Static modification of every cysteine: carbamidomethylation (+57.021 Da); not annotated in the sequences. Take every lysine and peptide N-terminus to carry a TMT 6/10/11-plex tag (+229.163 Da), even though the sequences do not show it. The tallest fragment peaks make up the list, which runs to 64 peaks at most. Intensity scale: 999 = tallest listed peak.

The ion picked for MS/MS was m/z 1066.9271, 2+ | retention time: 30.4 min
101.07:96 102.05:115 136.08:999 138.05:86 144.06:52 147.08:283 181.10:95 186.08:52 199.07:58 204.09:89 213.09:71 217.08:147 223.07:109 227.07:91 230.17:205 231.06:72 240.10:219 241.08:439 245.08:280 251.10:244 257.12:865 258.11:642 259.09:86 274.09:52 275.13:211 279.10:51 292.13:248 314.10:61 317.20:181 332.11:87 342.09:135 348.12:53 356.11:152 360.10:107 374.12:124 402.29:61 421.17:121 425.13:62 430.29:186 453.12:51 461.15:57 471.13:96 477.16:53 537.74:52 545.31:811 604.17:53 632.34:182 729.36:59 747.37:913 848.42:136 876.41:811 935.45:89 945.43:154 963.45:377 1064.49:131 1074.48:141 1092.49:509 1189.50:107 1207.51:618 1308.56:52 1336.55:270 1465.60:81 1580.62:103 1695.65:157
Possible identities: {"SLDSDESEDEEDDYQQ": "secure, 99%"}
Monoisotopic mass: 2131.8392 Da
Intensity explained: 91%
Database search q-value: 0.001
Measured neutral mass: 2131.840 Da
Cleavage: one end was not made by the enzyme
Peak assignments: 136.08: immonium Y; 747.37: b_5+; 257.12: y_2-H2O+; 545.31: b_3+; 876.41: b_6+; 258.11: y_2-NH3+; 1207.51: b_9+; 1092.49: b_8+; 241.08: internal-EE-H2O; 963.45: b_7+; 147.08: y_1+; 245.08: internal-DE; 1336.55: b_10+; 292.13: internal-YQ; 251.10: internal-DY-CO; 275.13: y_2+; 230.17: intact tag; 430.29: b_2+; 632.34: b_4+; 317.20: b_1+; 1695.65: b_13+; 945.43: b_7-H2O+; 356.11: internal-EDE-H2O; 217.08: internal-ES; 1074.48: b_8-H2O+; 848.42: a_6+; 342.09: internal-EDD-H2O; 1064.49: a_8+; 374.12: internal-EDE; 421.17: y_3-NH3+; 102.05: immonium E; 1189.50: b_9-H2O+; 360.10: internal-EDD; 1580.62: b_12+; 101.07: immonium Q; 227.07: internal-DE-H2O; 935.45: a_7+; 332.11: internal-SDE; 259.09: internal-EE; 1465.60: b_11+; 231.06: internal-DD; 314.10: internal-SDE-H2O; 402.29: a_2+; 729.36: b_5-H2O+; 199.07: internal-ES-H2O; 461.15: internal-DESE; 1308.56: a_10+; 279.10: internal-DY

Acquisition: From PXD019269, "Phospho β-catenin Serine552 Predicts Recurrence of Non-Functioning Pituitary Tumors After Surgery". The sample was obtained from Homo sapiens. Phosphoproteomic comparison of non-functioning pituitary neuroendocrine tumours grouped as non-invasive/non-recurrent, invasive and recurrent, aiming to find phosphorylation markers of recurrence after surgery. Tumour lysates were pooled per subgroup, TMT 4-plex labelled, combined, fractionated into 12 fractions and each fraction run in duplicate. Conditions of this sample: material: pituitary tumour tissue; clinical group: non-functioning pituitary tumour; extract: TiO2 phosphopeptide enrichment; tmt channels: non-invasive/non-recurrent (126), invasive (127, 129), recurrent (130); fraction: bRPLC fraction 12. Enzyme: trypsin. Which instrument and fragmentation? LTQ Orbitrap and HCD.